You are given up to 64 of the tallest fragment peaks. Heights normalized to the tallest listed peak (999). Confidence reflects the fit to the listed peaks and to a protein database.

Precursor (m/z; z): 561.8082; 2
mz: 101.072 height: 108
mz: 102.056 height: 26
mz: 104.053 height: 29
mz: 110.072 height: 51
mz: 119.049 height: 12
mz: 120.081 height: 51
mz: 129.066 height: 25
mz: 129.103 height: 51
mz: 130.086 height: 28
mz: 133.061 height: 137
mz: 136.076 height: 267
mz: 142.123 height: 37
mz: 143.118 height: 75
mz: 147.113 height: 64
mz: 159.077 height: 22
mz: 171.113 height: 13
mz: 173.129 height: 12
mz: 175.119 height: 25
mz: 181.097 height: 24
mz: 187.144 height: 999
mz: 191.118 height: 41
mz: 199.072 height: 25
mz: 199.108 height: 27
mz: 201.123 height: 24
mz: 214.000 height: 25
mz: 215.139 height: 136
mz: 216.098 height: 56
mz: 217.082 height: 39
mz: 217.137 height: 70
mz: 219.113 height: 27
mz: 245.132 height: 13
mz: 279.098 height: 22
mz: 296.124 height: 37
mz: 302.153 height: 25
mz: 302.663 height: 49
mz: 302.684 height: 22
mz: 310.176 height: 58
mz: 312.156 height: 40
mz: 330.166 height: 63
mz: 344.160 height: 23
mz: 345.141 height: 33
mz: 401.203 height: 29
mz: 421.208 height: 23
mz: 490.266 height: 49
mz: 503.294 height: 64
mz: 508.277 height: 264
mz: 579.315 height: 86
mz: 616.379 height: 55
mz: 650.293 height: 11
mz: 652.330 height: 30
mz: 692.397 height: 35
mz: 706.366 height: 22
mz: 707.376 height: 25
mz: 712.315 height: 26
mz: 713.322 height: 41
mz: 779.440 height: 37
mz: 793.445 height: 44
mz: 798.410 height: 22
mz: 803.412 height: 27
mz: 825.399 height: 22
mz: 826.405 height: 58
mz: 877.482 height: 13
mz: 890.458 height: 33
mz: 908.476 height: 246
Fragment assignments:
- 147.11: y1
- 310.18: y2
- 508.28: y4
- 579.32: y5
- 692.40: y6
- 793.45: y7
- 908.48: y8
- 215.14: b2
- 330.17: b3
- 129.10: y1-18
- 130.09: y1-17
- 490.27: y4-18
- 890.46: y8-18
- 312.16: b3-18
- 187.14: a2
- 171.11: internal PT-28
- 181.10: internal PT-18
- 199.07: internal DT-18
- 199.11: internal PT
- 217.08: internal DT
- 401.20: internal DTLA
- 136.08: imm. Y
Sequences that fit: {"TIDTLAPTYK": "99%"}
Modifications: none
Formula: C51H83N11O17
Calculated monoisotopic mass: 1121.5968 Da
Share of listed intensity explained: 63%
Order taken from the database: T1-I2, P7-T8

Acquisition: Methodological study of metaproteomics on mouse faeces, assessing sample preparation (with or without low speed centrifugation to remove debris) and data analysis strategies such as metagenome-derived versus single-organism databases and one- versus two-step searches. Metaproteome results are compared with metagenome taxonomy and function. Sample conditions: organism: mouse gut metagenome; material: faeces. Digestion of the proteins employed trypsin. Note that the data were acquired on Q Exactive HF with HCD fragmentation.